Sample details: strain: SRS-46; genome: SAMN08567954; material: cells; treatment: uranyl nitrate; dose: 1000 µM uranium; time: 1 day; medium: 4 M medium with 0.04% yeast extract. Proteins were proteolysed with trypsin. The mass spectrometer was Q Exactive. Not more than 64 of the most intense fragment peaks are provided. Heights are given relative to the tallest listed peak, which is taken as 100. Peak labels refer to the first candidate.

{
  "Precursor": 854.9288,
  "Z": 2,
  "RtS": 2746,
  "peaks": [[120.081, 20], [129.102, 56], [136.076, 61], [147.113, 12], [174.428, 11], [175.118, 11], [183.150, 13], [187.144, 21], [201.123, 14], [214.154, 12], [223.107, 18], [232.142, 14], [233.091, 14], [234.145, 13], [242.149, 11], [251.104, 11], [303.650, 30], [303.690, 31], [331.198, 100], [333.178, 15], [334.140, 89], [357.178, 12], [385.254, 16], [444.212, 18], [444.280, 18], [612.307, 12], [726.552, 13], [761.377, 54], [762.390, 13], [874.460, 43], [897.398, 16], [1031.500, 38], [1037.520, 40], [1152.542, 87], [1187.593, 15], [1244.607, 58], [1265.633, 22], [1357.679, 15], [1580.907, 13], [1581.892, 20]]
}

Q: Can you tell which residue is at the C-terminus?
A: Arginine (R)

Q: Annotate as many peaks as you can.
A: 136.076 = imm(Y) | 175.118 = y1 | 201.123 = b2 | 232.142 = y2 | 357.178 = internal-DQI | 444.212 = b4 | 761.377 = y7 | 874.460 = y8 | 1037.520 = y9 | 1152.542 = y10 | 1265.633 = y11

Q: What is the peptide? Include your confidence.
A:
1. VTDQIDYLSAIEEGR: 99%

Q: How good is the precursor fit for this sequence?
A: The m/z should be 854.9230 in theory, so the error is +6.7 ppm.

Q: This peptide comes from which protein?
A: DNA-directed RNA polymerase subunit beta (rpoB, A0A2S8I1E8, Burkholderia cepacia), residues 605 to 619 (shared; other genes: 2).